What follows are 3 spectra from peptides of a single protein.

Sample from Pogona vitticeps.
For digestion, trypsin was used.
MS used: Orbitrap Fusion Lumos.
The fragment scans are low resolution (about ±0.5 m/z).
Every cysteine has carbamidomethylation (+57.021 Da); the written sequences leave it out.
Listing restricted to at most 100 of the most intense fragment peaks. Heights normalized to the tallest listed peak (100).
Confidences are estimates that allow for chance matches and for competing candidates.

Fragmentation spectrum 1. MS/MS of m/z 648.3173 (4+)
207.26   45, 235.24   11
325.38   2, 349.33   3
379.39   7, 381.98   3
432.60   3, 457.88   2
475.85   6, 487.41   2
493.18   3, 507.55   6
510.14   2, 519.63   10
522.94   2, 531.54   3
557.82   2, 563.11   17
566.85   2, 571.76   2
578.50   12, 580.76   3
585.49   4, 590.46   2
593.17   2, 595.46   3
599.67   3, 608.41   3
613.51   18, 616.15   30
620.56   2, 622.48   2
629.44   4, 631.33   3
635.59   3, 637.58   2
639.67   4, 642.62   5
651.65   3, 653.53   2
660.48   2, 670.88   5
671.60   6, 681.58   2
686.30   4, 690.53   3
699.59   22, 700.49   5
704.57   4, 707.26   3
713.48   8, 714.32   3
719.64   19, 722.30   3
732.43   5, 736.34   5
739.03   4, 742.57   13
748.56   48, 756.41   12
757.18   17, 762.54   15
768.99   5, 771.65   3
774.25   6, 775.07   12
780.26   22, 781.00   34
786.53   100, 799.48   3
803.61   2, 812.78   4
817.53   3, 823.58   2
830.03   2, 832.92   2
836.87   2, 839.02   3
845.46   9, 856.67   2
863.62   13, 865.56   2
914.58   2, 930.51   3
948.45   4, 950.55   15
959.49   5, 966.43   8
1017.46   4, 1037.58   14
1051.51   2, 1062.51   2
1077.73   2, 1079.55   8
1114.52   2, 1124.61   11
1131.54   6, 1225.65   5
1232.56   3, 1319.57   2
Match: SFNSGSRETLNGDTSSSTLAAKGFR, very high
Peaks accounted for:
a2 207.26
b2 235.24
b3 349.33
y3 379.39
b5 493.18
y10++ 519.63
y11++ or b6-NH3 563.11
y5 578.50
y12++ 613.51
y13++ 670.88
y14++ 699.59
b7 736.34
y15++ 756.41
b23+++ 757.18
y7 762.54
y23+++ 786.53
y8-H2O 845.46
y8 or y17++ 863.62
b9-H2O 948.45
y9 950.55
b9 966.43
y10 1037.58
b10-NH3 1062.51
b10 1079.55
y11 1124.61
y12 1225.65
b12-H2O 1232.56

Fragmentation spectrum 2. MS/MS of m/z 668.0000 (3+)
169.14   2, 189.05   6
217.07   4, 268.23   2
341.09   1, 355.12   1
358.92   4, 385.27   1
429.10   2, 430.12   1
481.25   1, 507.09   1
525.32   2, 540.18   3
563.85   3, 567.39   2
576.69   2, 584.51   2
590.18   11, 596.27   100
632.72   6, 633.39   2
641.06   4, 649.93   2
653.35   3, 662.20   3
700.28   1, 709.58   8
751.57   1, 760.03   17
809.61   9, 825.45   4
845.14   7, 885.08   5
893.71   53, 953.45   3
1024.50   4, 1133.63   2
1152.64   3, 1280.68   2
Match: SEPAVTHQKAQGDQHVNR, very high
Peaks accounted for:
a2 189.05
b2 217.07
y4 525.32
y14+++ 540.18
y15+++ 563.85
b6-H2O 567.39
y16-H2O+++ 590.18
y16+++ 596.27
y11++ 641.06
y5 653.35
parent-H2O+++ 662.20
y12++ 709.58
y13++ 760.03
y14++ 809.61
y7 825.45
y15++ 845.14
y16++ 893.71
y8 953.45
y9 1024.50
y10 1152.64
y11 1280.68

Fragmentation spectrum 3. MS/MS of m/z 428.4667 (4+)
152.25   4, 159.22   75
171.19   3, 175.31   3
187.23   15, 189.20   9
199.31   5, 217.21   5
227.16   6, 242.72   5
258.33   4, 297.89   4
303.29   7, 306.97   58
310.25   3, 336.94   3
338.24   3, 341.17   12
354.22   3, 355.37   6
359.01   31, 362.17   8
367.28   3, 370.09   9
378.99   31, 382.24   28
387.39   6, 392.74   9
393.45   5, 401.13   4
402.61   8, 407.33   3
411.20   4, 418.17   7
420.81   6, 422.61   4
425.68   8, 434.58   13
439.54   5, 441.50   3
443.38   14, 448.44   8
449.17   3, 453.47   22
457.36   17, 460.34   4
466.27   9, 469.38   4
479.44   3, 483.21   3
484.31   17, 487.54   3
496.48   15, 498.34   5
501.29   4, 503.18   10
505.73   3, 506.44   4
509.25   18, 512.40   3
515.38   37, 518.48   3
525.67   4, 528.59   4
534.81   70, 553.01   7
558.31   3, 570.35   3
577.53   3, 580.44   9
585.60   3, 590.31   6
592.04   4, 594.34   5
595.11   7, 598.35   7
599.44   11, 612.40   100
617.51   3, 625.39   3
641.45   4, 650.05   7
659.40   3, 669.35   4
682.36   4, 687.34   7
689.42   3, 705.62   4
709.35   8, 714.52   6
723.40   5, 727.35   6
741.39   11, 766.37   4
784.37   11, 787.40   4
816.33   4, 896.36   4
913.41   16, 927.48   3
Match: SVPEKNEWEPPDRK, very high
Peaks accounted for:
immonium W 159.22
b2 187.23
y2 303.29
y5++ 306.97
b7++ 392.74
y12+++ 509.25
y4 515.38
y5-H2O 594.34
y5 612.40
y6-H2O 723.40
y6 741.39
b7 784.37
y7 927.48

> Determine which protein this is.
Sorbin and SH3 domain-containing protein 2 isoform X1 (SORBS2, A0ABM5GIG9).